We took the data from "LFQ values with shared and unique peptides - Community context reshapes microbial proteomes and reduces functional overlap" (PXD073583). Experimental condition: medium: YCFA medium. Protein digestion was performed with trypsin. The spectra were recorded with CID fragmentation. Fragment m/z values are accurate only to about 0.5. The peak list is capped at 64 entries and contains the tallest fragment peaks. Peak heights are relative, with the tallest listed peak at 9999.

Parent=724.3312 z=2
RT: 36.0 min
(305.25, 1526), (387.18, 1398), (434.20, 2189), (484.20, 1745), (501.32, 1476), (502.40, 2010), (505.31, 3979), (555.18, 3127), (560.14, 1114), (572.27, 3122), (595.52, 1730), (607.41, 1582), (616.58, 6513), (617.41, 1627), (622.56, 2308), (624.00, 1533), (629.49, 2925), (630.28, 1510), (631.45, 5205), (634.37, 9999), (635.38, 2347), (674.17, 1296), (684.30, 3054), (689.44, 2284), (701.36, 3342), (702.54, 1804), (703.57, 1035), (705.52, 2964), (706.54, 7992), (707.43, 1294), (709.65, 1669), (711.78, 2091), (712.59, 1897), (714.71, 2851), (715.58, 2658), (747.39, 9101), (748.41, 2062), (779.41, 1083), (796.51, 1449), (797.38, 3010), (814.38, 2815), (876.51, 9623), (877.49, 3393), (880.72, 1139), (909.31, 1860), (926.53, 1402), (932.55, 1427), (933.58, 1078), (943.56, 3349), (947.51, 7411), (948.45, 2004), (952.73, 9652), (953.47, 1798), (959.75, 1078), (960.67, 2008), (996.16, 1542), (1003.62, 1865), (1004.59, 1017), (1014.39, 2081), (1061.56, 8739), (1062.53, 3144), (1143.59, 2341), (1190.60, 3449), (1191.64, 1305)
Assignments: y3+ = 305.25 | b4+ = 387.18 | y4+ = 434.20 | b5-NH3+ = 484.20 | b5+ = 501.32 | y5+ = 505.31 | b6-NH3+ = 555.18 | b6+ = 572.27 | y12++ = 631.45 | y6+ = 634.37 | y6+ isotope = 635.38 | b7-NH3+ = 684.30 | b7+ = 701.36 | b7+ isotope = 702.54 | y7+ = 747.39 | y7+ isotope = 748.41 | b8-NH3+ = 797.38 | b8+ = 814.38 | y8+ = 876.51 | y8+ isotope = 877.49 | b9+ = 943.56 | y9+ = 947.51 | y9+ isotope = 948.45 | b10+ = 1014.39 | y10+ = 1061.56 | y10+ isotope = 1062.53 | b11+ = 1143.59 | y11+ = 1190.60 | y11+ isotope = 1191.64
What it could be:
1. DAAENAEIEAESAK, 99%
PTMs: none
Monoisotopic mass: 1446.6474 Da
Mass error: +0.3 ppm
Backbone bonds with an ion: 10 of 13
Source protein: Uncharacterized protein (SAMN02745229_01218, A0A1M5X0K4)
Neutral mass: 1446.648 Da
Residues whose order the peaks leave open: D1-A2, S12-K14